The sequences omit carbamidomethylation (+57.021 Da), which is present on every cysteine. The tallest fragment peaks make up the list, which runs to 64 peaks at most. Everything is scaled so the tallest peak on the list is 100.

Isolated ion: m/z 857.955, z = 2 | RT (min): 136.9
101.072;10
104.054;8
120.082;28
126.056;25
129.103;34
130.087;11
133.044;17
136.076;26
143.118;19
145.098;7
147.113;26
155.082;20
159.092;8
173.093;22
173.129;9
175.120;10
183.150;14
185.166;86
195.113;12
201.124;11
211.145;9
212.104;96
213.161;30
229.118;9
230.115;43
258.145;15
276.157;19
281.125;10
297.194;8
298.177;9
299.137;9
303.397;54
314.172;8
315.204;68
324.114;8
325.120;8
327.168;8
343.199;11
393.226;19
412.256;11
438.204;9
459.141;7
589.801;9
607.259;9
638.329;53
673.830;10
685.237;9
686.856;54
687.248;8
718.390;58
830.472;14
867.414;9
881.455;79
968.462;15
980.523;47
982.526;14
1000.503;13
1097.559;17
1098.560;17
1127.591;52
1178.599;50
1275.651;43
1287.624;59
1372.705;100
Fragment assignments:
m/z 120.08: Imm-F
m/z 129.10: y1-18
m/z 130.09: y1-17
m/z 145.10: a2
m/z 147.11: y1
m/z 155.08: b2-18
m/z 173.09: b2
m/z 183.15: internal LP-28
m/z 195.11: internal PP
m/z 211.15: internal LP
m/z 212.10: b3-18
m/z 230.12: b3
m/z 258.15: y2-18
m/z 276.16: y2
m/z 315.20: a4
m/z 343.20: b4
m/z 589.80: y10^2+
m/z 607.26: y5
m/z 638.33: y11^2+
m/z 686.86: y12^2+
m/z 867.41: y7
m/z 968.46: y8
m/z 1178.60: y10
m/z 1275.65: y11
m/z 1372.71: y12
Leading candidate: ATGLPPPLTFLTDDEK - 0.99
Modifications: none
Elemental formula: C78H123N17O26
Intensity explained: 48%
Bonds covered: 10 of 15
Specificity: one end was not made by the enzyme

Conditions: Origin (species): Drosophila melanogaster. Protease used: trypsin. The fragments were produced by HCD.